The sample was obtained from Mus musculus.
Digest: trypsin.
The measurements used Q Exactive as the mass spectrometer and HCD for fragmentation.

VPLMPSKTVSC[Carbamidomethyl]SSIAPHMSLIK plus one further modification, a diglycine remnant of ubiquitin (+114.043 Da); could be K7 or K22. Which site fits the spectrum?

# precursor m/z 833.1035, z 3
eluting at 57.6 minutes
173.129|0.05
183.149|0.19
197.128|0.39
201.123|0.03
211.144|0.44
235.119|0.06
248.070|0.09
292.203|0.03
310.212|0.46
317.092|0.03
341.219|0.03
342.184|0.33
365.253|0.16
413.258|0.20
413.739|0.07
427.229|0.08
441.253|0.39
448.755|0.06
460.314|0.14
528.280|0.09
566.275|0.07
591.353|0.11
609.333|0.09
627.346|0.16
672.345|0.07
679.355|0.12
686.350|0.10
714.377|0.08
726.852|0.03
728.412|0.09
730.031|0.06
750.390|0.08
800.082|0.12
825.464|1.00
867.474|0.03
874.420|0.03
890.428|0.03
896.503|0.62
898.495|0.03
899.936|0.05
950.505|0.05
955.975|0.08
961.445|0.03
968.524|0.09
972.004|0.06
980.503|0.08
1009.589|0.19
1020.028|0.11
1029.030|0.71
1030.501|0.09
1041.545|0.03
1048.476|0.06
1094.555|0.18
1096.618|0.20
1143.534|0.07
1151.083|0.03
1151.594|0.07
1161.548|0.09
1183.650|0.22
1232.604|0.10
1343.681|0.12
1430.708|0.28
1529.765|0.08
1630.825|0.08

The modified site is K7, giving VPLMPSK[GG]TVSC[Carbamidomethyl]SSIAPHMSLIK. Evidence: y7 at 825.464, y8 at 896.503 and y13 at 1430.708. Fits K7. Does not fit K22.

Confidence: 99%
Labelled peaks: internal TV-CO 173.129; internal PL-CO 183.149; b2 197.128; internal TV 201.123; internal PL 211.144; internal PH 235.119; internal SC[Carbamidomethyl] 248.070; b3-H2O 292.203; b3 310.212; internal PLM 342.184; a4 413.258; internal PSK[GG] 427.229; b4 441.253; y8++ 448.755; y4 460.314; internal PSK[GG]T 528.280; internal PHMSL 566.275; y5 591.353; internal PSK[GG]TV 627.346; y12++ 672.345; internal PHMSLI 679.355; internal PSK[GG]TVS 714.377; y6 728.412; y19+++ 730.031; y21+++ 800.082; y7 825.464; b7 867.474; y8 896.503; b8-H2O 950.505; b8 968.524; y17++ 980.503; y9 1009.589; y18-H2O++ 1020.028; y18++ 1029.030; y19++ 1094.555; y10 1096.618; y20++ 1151.083; y20++ M+1 1151.594; y11 1183.650; y12 1343.681; y13 1430.708; y15 1630.825